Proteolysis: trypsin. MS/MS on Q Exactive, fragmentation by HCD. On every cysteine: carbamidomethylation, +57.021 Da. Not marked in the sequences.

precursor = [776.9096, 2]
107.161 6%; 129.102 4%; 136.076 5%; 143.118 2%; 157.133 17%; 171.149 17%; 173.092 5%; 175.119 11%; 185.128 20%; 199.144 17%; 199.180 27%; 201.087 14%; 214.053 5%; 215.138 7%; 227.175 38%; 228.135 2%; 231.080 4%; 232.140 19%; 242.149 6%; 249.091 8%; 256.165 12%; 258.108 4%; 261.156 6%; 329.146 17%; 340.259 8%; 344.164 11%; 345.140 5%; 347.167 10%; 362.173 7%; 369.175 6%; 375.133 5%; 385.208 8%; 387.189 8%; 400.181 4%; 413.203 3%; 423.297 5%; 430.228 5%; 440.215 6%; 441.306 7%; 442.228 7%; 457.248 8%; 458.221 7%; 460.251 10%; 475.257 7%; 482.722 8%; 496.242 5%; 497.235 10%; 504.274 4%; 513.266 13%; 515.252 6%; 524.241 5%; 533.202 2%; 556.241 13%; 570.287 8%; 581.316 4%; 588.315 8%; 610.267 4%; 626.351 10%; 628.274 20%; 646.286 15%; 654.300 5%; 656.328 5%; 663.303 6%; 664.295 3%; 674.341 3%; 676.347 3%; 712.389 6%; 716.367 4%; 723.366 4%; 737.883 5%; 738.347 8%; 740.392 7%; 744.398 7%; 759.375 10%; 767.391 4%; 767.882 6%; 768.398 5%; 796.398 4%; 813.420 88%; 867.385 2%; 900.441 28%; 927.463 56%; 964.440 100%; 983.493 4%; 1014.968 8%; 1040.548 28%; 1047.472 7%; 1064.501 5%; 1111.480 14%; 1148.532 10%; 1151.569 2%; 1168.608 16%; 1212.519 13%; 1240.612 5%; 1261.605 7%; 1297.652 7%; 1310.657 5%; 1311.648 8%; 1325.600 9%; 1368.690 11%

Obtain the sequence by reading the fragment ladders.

The 2+ precursor ion, m/z 776.9096, has neutral mass 1551.805 Da.

Reading the y ions from the C-terminus, with water plus a proton (19.018) as the start:
y1 175.119: +156.101 = R
y2 232.140: +57.021 = G
y3 347.167: +115.027 = D
y4 460.251: +113.084 = L/I
y5 588.315: +128.064 = Q
y6 716.367: +128.052 = Q
y7 813.420: +97.053 = P
y8 927.463: +114.043 = N
y9 1040.548: +113.085 = L/I
y10 1168.608: +128.060 = Q
y11 1297.652: +129.044 = E
y12 1368.690: +71.038 = A
Last y -> MH+ (whole peptide): 184.12 = a gap that could be A + L/I

b ions, from the N-terminus, starting at a proton (1.007):
b2 185.128: +184.121 = a gap that could be A + L/I
b3 256.165: +71.037 = A
b4 385.208: +129.043 = E
b5 513.266: +128.058 = Q
b6 626.351: +113.085 = L/I
b7 740.392: +114.041 = N

Reading, N- to C-terminus: (184.121 Da)AEQLNPQQLDGR (unresolved stretches are given as masses). L = Leu or Ile.

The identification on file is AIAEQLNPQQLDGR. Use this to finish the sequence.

184.121 = AI (calculated 184.121)
Calculated mass 1551.801 Da; observed 1551.805 Da.

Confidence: 99%
Annotated peaks:
813.420	y7+
927.463	y8+
1040.548	y9+
185.128	b2+
232.140	y2+
157.133	a2+
329.146	int(AEQ)
1168.608	y10+
513.266	b5+
256.165	b3+
1368.690	y12+
175.119	y1+
460.251	y4+
626.351	b6+
347.167	y3+
385.208	b4+
588.315	y5+
442.228	int(IAEQ)
1297.652	y11+
740.392	b7+
496.242	b5-NH3+
768.398	p-NH3++
796.398	y7-NH3+
723.366	b7-NH3+
716.367	y6+
1151.569	y10-NH3+
Likely co-fragmented peptide: LILTM[+15.9949]PESM[+15.9949]SIER, 2+, precursor 776.39. Ions: b2+ 227.175, b3+ 340.259, b4+ 441.306, y4+ 504.274, y6+ 738.347, y7+ 867.385, y8+ 964.440, y9+ 1111.480, y10+ 1212.519, y11+ 1325.600